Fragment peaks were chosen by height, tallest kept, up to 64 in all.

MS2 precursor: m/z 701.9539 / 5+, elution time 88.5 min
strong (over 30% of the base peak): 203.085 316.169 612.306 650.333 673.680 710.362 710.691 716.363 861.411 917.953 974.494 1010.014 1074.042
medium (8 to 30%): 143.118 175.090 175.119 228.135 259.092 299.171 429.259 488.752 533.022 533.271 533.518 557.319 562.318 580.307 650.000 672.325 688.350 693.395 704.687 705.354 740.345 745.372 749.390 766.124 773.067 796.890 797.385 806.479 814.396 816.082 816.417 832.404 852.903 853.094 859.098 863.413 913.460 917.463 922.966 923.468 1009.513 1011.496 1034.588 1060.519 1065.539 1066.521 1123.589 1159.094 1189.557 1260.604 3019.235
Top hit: MALIQMGSVEEAVQALIELHNHDLGEN(deam)HHLR
ID confidence: probable, 95%
Elemental formula: C150H241N45O48S2
Error: +2.5 ppm
Bonds covered: 22 of 30
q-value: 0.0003
Source protein: Polypyrimidine tract-binding protein 1 (Ptbp1, P17225)
Location: 517-547
Taxon: Mus musculus
Precursor neutral mass: 3504.733 Da
Residues the ladder does not order: M1-A2, H20-D23, G25-N27, H28-L30
Marked peaks: {"y1": 175.119, "y4": 562.318, "y7": 863.413, "y8(2+)": 488.752, "y12(2+)": 740.345, "y13(2+)": 796.890, "y14(2+)": 861.411, "y15(2+)": 917.953, "y15(3+)": 612.306, "y16(2+)": 974.494, "y16(3+)": 650.000, "y17(2+)": 1010.014, "y17(3+)": 673.680, "y18(2+)": 1074.042, "y18(3+)": 716.363, "y19(2+)": 1123.589, "y19(3+)": 749.390, "y20(2+)": 1159.094, "y20(3+)": 773.067, "y21(3+)": 816.082, "y22(3+)": 859.098, "b2": 203.085, "b3": 316.169, "b4": 429.259, "b5": 557.319, "b6": 688.350, "b7": 745.372, "b8": 832.404, "b10": 1060.519, "b11": 1189.557, "b12": 1260.604, "y14-17(2+)": 852.903, "y18-17(2+)": 1065.539, "b8-18": 814.396, "b9-18": 913.460, "a2": 175.090, "VQ internal": 228.135, "EE internal": 259.092, "AVQ internal": 299.171, "y16(3+) iso1": 650.333, "y13(2+) iso1": 797.385, "y21(3+) iso1": 816.417}

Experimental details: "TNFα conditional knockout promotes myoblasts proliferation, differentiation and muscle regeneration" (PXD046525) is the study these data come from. Origin (species): Mus musculus. Sample details: material: primary myoblasts; genotype: floxed control (Tnf flox); time: 2 days differentiation; extract: nuclear protein fraction. The digest was prepared with trypsin. Run on Orbitrap Exploris 480, fragmented with HCD.